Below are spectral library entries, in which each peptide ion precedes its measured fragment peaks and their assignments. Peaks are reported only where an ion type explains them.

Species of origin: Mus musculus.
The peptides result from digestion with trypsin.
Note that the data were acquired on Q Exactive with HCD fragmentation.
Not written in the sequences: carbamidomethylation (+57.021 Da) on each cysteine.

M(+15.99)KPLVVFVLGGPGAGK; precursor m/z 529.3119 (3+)
120.081;88.2 [Imm-F],
129.103;59.4 [y1-H2O],
147.113;11.7 [y1],
183.150;7.0 [internal-PL-CO],
204.135;15.6 [y2],
211.145;8.4 [internal-PL],
219.150;13.9 [internal-VF-CO],
247.145;10.0 [internal-VF],
275.171;7.6 [y3],
276.137;8.1 [b2],
310.213;10.1 [internal-PLV],
416.244;14.0 [b7^2],
429.244;21.9 [y5],
486.269;28.9 [b4],
543.291;100.0 [y7],
556.353;8.4 [internal-PLVVF],
568.315;6.7 [b5-NH3],
585.343;19.9 [b5],
656.374;57.7 [y8],
684.416;42.4 [b6],
755.438;12.4 [y9],
831.481;46.8 [b7],
930.545;14.7 [b8]
Estimated confidence: 99%

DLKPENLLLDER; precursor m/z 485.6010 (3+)
102.056;10.9 [Imm-E],
175.119;34.4 [y1],
201.123;28.8 [a2],
229.120;7.4 [b2],
304.162;100.0 [y2],
341.147;8.2 [internal-PEN],
419.190;27.6 [y3],
454.232;10.6 [internal-PENL],
532.272;68.2 [y4],
645.356;30.7 [y5],
697.350;30.9 [b6],
810.440;22.9 [b7]
Estimated confidence: 98%